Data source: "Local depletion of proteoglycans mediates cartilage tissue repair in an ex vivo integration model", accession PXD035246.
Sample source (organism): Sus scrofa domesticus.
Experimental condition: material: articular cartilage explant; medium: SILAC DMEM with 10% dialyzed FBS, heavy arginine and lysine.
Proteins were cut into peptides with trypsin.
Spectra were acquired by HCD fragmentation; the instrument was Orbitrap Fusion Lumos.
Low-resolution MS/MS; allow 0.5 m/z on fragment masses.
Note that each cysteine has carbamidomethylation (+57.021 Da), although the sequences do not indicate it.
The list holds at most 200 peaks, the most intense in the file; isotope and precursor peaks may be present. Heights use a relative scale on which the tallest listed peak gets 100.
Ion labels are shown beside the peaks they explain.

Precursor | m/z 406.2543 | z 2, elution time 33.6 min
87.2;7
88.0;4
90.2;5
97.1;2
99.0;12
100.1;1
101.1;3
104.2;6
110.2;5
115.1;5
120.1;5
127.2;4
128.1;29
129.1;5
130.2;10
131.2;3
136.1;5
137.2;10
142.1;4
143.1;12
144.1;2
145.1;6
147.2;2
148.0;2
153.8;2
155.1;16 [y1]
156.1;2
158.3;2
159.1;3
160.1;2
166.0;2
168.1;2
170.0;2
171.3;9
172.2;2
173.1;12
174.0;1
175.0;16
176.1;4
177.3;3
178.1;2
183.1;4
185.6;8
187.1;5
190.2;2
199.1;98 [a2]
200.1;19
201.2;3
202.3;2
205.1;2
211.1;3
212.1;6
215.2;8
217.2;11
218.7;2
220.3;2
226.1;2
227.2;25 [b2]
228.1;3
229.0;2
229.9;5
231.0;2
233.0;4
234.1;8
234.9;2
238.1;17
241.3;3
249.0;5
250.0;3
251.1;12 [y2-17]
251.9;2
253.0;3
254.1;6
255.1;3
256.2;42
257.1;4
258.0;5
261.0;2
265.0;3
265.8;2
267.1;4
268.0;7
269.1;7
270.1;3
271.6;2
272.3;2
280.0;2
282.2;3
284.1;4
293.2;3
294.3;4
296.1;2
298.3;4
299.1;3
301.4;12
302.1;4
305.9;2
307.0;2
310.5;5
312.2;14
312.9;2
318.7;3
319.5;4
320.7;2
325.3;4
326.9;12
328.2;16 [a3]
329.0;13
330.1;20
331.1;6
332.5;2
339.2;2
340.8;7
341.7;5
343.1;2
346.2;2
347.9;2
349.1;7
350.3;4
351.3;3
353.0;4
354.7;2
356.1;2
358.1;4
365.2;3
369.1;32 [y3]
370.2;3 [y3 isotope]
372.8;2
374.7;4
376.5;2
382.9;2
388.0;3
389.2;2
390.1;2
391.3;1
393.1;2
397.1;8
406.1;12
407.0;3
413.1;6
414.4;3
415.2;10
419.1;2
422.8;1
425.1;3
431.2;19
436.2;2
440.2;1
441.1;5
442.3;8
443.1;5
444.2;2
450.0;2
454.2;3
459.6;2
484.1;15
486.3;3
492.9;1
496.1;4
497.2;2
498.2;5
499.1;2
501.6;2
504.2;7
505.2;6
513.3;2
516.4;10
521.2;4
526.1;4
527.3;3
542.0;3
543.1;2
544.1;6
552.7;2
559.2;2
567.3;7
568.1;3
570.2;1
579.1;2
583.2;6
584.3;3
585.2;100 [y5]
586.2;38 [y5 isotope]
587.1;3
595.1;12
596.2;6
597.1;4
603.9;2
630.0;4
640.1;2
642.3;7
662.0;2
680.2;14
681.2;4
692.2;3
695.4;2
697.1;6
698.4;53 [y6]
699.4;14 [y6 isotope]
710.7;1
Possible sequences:
1. ILESTLK(+8) (strong)
Formula: C30[13C]6H66N6[15N]2O12; Calculated monoisotopic mass: 810.4942 Da; Bond coverage: 4 of 6; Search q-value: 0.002; Source protein: Vitamin D-binding protein (GC, Q3MHN5); Order not fixed by the main ion series: E3-S4, T5-L6